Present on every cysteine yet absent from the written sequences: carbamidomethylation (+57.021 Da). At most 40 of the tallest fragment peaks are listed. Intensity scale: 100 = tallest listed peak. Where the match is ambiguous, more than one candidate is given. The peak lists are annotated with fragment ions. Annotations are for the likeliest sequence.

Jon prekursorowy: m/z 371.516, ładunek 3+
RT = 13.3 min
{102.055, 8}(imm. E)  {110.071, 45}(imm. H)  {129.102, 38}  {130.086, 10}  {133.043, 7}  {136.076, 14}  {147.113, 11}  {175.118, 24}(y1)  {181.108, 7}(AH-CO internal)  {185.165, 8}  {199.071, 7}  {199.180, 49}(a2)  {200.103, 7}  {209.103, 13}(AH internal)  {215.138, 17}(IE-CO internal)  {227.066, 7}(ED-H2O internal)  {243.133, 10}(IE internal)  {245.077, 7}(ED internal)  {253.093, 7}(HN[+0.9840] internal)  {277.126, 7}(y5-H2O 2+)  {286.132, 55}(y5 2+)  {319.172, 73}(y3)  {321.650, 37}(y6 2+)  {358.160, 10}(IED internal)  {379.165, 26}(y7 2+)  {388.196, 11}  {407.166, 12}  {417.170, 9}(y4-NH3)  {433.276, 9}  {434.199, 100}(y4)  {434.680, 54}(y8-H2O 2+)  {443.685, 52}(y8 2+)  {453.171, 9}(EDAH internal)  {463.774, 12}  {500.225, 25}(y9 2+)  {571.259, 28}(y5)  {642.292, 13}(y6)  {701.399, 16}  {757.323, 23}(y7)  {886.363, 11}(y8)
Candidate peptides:
1. IIEDAHN[+0.9840]SGR | firm
Mods: deamidation on N7
Molecular formula: C45H73N15O18
Calculated mass: 1111.5258 Da
Intensity explained: 82%
Bond coverage: 8 of 9
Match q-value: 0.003
Measured neutral mass: 1111.526 Da
Residues whose order the peaks leave open: S8-G9

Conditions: Recorded for this sample: run type: standard; material: synthetic tryptic peptide pool. Spectra were acquired by HCD fragmentation; the instrument was Orbitrap Fusion ETD. The sample consists of synthetic peptides.